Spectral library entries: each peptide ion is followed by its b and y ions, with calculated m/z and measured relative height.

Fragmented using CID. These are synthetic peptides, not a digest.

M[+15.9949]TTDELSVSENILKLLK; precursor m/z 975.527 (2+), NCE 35
373.281 10 y3
465.165 10 b4
501.376 14 y4
594.208 10 b5
614.460 14 y5
707.292 10 b6
727.544 5 y6
743.448 19 y13^2+
794.324 10 b7
800.961 5 y14^2+
841.587 24 y7
845.932 10 b15^2+
851.485 24 y15^2+
893.392 14 b8
902.009 5 y16^2+
902.474 14 b16^2+
1057.662 100 y9
1156.730 33 y10
1243.762 86 y11
1336.594 14 b12
1356.846 33 y12
1449.678 10 b13
1485.889 14 y13
1600.916 10 y14
1690.857 10 b15
1803.941 10 b16

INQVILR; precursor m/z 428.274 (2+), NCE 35
175.119 22 y1
228.134 43 b2
288.203 59 y2
314.711 7 y5^2+
356.193 30 b3
371.732 25 y6^2+
401.287 80 y3
455.261 20 b4
500.355 67 y4
568.345 13 b5
628.414 100 y5
681.429 9 b6
742.457 24 y6

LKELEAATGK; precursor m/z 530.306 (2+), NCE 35
204.134 2 y2
242.186 15 b2
305.182 4 y3
371.229 12 b3
376.219 3 y4
428.742 1 b8^2+
447.256 15 y5
457.253 1 b9^2+
473.764 35 y9^2+
484.313 5 b4
576.299 14 y6
613.356 6 b5
684.393 3 b6
689.383 32 y7
755.430 3 b7
818.425 100 y8
856.477 3 b8
913.499 4 b9
946.520 1 y9

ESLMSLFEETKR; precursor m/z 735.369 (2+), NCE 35
217.082 1 b2
303.214 4 y2
330.166 13 b3
404.262 14 y3
405.211 4 y6^2+
461.206 4 b4
505.269 14 y8^2+
533.304 26 y4
548.238 3 b5
570.790 32 y9^2+
627.332 32 y10^2+
661.323 6 b6
662.347 47 y5
670.848 26 y11^2+
808.391 1 b7
809.415 100 y6
922.499 44 y7
937.434 2 b8
1009.531 91 y8
1066.476 2 b9
1140.572 27 y9
1167.524 1 b10
1253.656 3 y10
1295.619 2 b11

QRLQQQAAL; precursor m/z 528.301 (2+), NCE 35
203.139 6 y2
274.176 3 y3
285.167 3 b2
391.717 2 b6^2+
398.251 7 b3
402.235 4 y4
427.236 26 b7^2+
462.754 100 b8^2+
654.368 6 b5
771.436 3 y7
782.427 7 b6
853.464 13 b7
924.501 2 b8

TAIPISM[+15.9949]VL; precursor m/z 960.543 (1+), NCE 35
465.238 2 y4
496.313 2 b5
583.345 2 b6
675.375 100 y6
730.380 11 b7
788.459 9 y7
829.449 29 b8

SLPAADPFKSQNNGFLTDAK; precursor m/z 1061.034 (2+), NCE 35
333.177 1 y3
434.225 3 y4
440.250 2 b5
547.309 5 y5
555.277 3 b6
661.839 1 y12^2+
694.377 2 y6
735.373 2 y13^2+
751.398 6 y7
783.899 50 y14^2+
799.398 3 b8
841.413 5 y15^2+
844.426 3 b16^2+
865.441 4 y8
876.931 4 y16^2+
894.949 1 b17^2+
927.493 3 b9
952.463 17 b18^2+
960.976 100 y18^2+
979.484 9 y9
987.981 3 b19^2+
1014.525 3 b10
1017.518 4 y19^2+
1107.543 3 y10
1142.584 4 b11
1194.575 20 y11
1256.627 3 b12
1322.670 6 y12
1370.670 4 b13
1427.691 2 b14
1469.738 2 y13
1566.791 40 y14
1574.760 4 b15
1681.818 4 y15
1687.844 4 b16
1752.855 2 y16
1788.891 2 b17
1823.892 1 y17
1903.918 13 b18

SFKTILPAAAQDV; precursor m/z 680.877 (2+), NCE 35
233.113 3 y2
235.108 1 b2
345.713 2 b6^2+
361.172 6 y3
363.203 3 b3
432.209 13 y4
464.250 3 b4
465.276 6 b9^2+
500.795 8 b10^2+
503.246 7 y5
563.827 11 y11^2+
564.824 14 b11^2+
574.283 10 y6
577.334 35 b5
622.338 83 b12^2+
637.361 4 y12^2+
671.336 93 y7
690.419 100 b6
784.420 44 y8
787.471 4 b7
858.508 13 b8
897.504 3 y9
929.545 31 b9
998.552 11 y10
1000.583 16 b10
1126.647 4 y11
1128.641 9 b11

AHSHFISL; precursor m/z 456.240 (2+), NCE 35
132.102 3 y1
209.103 8 b2
219.134 71 y2
290.635 6 b5^2+
296.135 1 b3
332.218 6 y3
347.177 31 b6^2+
390.693 94 b7^2+
420.722 6 y7^2+
433.194 18 b4
479.286 3 y4
580.263 24 b5
616.345 2 y5
693.347 100 b6
703.377 10 y6
780.379 11 b7

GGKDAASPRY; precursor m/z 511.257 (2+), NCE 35
243.145 9 b3
338.182 2 y2
358.172 35 b4
420.720 18 b9^2+
429.209 51 b5
435.235 29 y3
454.235 31 y8^2+
482.746 11 y9^2+
500.246 24 b6
522.267 57 y4
587.278 12 b7
593.304 65 y5
664.341 76 y6
779.368 100 y7

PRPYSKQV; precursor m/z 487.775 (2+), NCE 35
246.145 11 y2
254.161 29 b2
365.206 15 b6^2+
374.240 7 y3
429.235 90 b7^2+
439.248 2 y7^2+
461.272 7 y4
514.277 5 b4
601.309 6 b5
721.388 22 y6
729.404 100 b6

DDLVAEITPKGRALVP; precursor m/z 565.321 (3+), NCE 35
231.061 4 b2
344.145 20 b3
419.269 2 y8^2+
443.214 19 b4
469.793 9 y9^2+
514.251 3 b5
526.335 3 y10^2+
590.856 8 y11^2+
626.375 100 y12^2+
643.293 1 b6
675.909 49 y13^2+
732.451 23 y14^2+
740.478 2 y7
756.377 4 b7
789.946 10 b15^2+
857.425 1 b8

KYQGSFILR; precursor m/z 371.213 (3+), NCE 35
175.119 19 y1
201.147 25 y3^2+
239.126 3 b4^2+
274.681 30 y4^2+
282.642 29 b5^2+
288.203 93 y2
292.166 3 b2
318.197 5 y5^2+
346.708 4 y6^2+
356.177 21 b6^2+
401.287 100 y3
410.737 3 y7^2+
412.719 48 b7^2+
420.224 5 b3
469.261 10 b8^2+
477.246 14 b4
492.269 1 y8^2+
548.355 51 y4
564.278 29 b5
711.346 26 b6